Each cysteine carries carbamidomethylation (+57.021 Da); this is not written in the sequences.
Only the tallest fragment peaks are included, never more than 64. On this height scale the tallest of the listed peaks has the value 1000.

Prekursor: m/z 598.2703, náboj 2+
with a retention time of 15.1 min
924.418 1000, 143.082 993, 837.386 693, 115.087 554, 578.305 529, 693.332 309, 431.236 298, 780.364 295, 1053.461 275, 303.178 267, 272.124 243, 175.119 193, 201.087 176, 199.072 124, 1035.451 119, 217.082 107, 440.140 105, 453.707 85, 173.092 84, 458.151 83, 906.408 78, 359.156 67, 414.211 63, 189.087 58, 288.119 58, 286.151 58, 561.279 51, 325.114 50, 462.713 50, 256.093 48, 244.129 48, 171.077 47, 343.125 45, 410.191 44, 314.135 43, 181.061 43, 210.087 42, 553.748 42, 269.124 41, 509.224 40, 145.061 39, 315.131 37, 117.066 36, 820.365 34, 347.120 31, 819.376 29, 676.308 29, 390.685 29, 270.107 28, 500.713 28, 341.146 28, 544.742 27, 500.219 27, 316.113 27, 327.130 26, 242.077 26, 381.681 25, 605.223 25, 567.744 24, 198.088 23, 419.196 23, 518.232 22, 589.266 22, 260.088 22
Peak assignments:
| m/z | ion |
|---|---|
| 175.12 | y1 |
| 303.18 | y2 |
| 431.24 | y3 |
| 578.31 | y4 |
| 693.33 | y5 |
| 780.36 | y6 |
| 390.69 | y6^2+ |
| 837.39 | y7 |
| 419.20 | y7^2+ |
| 924.42 | y8 |
| 462.71 | y8^2+ |
| 1053.46 | y9 |
| 143.08 | b2 |
| 272.12 | b3 |
| 359.16 | b4 |
| 286.15 | y2-NH3 |
| 414.21 | y3-NH3 |
| 561.28 | y4-NH3 |
| 676.31 | y5-NH3 |
| 381.68 | y6-H2O^2+ |
| 819.38 | y7-H2O |
| 820.37 | y7-NH3 |
| 410.19 | y7-H2O^2+ |
| 906.41 | y8-H2O |
| 453.71 | y8-H2O^2+ |
| 1035.45 | y9-H2O |
| 518.23 | y9-H2O^2+ |
| 553.75 | y10-H2O^2+ |
| 341.15 | b4-H2O |
| 115.09 | a2 |
| 244.13 | a3 |
| 589.27 | precursor-H2O^2+ |
| 117.07 | SG-CO internal |
| 145.06 | SG internal |
| 173.09 | AE-CO internal |
| 189.09 | ES-CO internal |
| 199.07 | ES-H2O internal |
| 201.09 | AE internal |
| 217.08 | ES internal |
| 242.08 | GSD-H2O internal |
| 260.09 | GSD internal |
| 270.11 | AES-H2O internal |
| 288.12 | AES internal |
| 347.12 | SGSD internal |
Peptide matches:
  AAESGSDFQQR 99%
Mods: none; Molecular formula: C48H74N16O20; Monoisotopic mass: 1194.5265 Da; Mass error: -0.4 ppm; Neutral mass: 1194.526 Da

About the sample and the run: The sample: run type: standard. The technique used to fragment the peptides was HCD. Origin: chemical peptide synthesis.